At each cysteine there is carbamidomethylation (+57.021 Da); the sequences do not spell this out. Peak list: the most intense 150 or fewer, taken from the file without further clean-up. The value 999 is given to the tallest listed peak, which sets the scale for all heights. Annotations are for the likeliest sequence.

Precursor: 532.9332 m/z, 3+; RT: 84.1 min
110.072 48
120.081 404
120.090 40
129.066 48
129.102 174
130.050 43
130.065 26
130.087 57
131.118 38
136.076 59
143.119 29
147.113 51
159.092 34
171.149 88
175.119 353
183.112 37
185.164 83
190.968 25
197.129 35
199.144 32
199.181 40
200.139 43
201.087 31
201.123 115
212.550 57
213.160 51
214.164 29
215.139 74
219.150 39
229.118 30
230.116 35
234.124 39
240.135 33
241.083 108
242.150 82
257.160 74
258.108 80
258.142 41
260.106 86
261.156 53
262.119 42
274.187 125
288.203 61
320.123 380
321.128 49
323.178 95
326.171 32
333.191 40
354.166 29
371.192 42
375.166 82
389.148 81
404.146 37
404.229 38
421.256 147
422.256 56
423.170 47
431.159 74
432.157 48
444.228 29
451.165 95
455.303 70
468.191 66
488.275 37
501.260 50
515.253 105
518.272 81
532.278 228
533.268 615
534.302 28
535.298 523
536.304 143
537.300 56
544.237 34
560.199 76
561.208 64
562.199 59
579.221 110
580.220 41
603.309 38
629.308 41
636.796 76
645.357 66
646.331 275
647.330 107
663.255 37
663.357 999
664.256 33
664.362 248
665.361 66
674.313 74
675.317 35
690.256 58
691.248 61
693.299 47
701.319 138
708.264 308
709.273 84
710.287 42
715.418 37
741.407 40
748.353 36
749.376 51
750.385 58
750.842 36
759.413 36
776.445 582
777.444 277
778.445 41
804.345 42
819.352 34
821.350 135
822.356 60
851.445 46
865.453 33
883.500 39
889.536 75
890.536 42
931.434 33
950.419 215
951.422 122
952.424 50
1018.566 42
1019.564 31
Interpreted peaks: 120.08: imm F; 175.12: y1; 230.12: internal QE-CO; 234.12: internal NF-CO; 242.15: internal IQ; 257.16: y2-NH3; 258.11: internal QE; 260.11: internal MQ; 262.12: internal NF; 274.19: y2; 320.12: b3; 321.13: b3 13C; 371.19: internal QEI; 389.15: internal MQE; 404.23: y3-NH3; 421.26: y3; 422.26: y3 13C; 423.17: a4; 432.16: internal GDMQ; 451.17: b4; 518.27: y4-NH3; 535.30: y4; 536.30: y4 13C; 562.20: b5-NH3; 579.22: b5; 580.22: b5 13C; 646.33: y5-NH3; 647.33: y5-NH3 13C; 663.36: y5; 664.36: y5 13C; 665.36: y5 13C2; 690.26: b6-H2O; 708.26: b6; 709.27: b6 13C; 759.41: y6-NH3; 776.45: y6; 777.44: y6 13C; 778.45: y6 13C2; 821.35: b7; 822.36: b7 13C; 1018.57: y8; 1019.56: y8 13C
Interpretation: FGDMQEIIQNFVR - very high
Molecular formula: C71H109N19O21S; Error: +0.7 ppm; Share of listed intensity explained: 56%; Cleavages seen: 10 of 12; Neutral mass: 1595.778 Da; Stretches of unproven order: F1-D3

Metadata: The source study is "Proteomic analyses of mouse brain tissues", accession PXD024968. The material is from Mus musculus. Proteolysis was carried out with trypsin. MS/MS on Q Exactive HF, fragmentation by HCD.